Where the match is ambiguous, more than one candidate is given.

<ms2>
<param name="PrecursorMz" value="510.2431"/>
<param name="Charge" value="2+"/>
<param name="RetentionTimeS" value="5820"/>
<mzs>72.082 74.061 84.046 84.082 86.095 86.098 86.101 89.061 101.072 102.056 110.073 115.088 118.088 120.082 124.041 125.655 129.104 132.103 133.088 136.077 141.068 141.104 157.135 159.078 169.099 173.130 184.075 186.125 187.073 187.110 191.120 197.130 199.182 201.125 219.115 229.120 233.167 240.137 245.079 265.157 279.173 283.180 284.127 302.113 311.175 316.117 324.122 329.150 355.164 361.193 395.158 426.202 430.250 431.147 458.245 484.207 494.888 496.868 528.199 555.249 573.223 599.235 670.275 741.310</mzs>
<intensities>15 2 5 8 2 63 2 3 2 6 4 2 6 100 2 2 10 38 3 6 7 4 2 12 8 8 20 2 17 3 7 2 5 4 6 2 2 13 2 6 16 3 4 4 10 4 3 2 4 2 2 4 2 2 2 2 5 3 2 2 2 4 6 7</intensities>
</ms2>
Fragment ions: 120.082 [imm. F], 86.098 [imm. L/I], 132.103 [y1], 187.073 [b2], 279.173 [y2], 240.137 [PAA internal], 159.078 [a2], 311.175 [PAAA internal], 169.099 [PA internal], 191.120 [AF-CO internal], 741.310 [b8], 670.275 [b7], 102.056 [imm. E], 219.115 [AF internal], 84.046 [imm. E-H2O], 355.164 [DPAA internal], 599.235 [b6], 141.104 [PA-CO internal], 316.117 [b3], 284.127 [DPA internal], 361.193 [AAAF internal], 245.079 [ED internal], 431.147 [b4], 458.245 [PAAAF internal], 528.199 [b5]
Interpretation: GEEDPAAAFL
Confidence: confident, 99%
Close rivals: -
Mods: none
Elemental formula: C45H66N10O17
Theoretical neutral mass: 1018.4607 Da
Bond coverage: 8 of 9
From protein: Clathrin light chain A (CLTA, P09496)
Protein's organism: Homo sapiens
Residues whose order the peaks leave open: G1-E2

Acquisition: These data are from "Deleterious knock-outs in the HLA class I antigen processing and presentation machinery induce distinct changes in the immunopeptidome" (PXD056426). Material from Homo sapiens was analysed. Experimental condition: strain: HAP1; material: cultured cells; extract: HLA class I immunopeptides (W6/32 immunoprecipitation). Protease digestion: not performed. The instrument was Q Exactive HF, and the fragmentation method was HCD.